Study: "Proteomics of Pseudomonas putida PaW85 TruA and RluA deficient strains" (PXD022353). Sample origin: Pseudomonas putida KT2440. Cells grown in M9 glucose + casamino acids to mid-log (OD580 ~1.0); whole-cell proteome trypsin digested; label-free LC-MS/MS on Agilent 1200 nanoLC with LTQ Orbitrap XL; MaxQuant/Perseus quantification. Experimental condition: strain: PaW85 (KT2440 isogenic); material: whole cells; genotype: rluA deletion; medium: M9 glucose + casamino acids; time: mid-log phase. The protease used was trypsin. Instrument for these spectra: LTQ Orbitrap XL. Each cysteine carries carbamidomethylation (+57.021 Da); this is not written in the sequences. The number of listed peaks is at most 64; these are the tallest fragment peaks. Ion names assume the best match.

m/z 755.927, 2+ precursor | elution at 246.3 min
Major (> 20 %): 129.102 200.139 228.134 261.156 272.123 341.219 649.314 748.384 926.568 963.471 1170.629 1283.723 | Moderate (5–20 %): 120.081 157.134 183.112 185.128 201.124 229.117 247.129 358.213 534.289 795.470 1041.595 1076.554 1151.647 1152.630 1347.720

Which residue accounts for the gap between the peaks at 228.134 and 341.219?
That is a gap of 113.085, so it matches leucine or isoleucine (L/I) (residue mass 113.084).

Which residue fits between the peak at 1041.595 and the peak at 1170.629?
Measured gap 129.034 versus residue mass 129.043: a match to glutamate (E).

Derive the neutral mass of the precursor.
Neutral mass: 1509.839 Da; formula: (m/z − 1.00728) × 2.

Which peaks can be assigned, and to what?
247.13 is y_2, 926.57 is y_8, 1041.60 is y_9, 1170.63 is y_10, 1283.72 is y_11, 228.13 is b_2, 341.22 is b_3, 1151.65 is b_10, 229.12 is y_2-H2O, 1152.63 is y_10-H2O, 200.14 is a_2

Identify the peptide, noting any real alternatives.
NLLEDPSRLLLDI
How sure: near certain, 99%
Other contenders: none in contention

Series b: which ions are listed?
b2, b3 and b10.

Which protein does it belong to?
Dihydrolipoyllysine-residue succinyltransferase component of 2-oxoglutarate dehydrogenase complex (sucB, P31051), residues 46 to 58 (not unique: other genes encoding it, 7).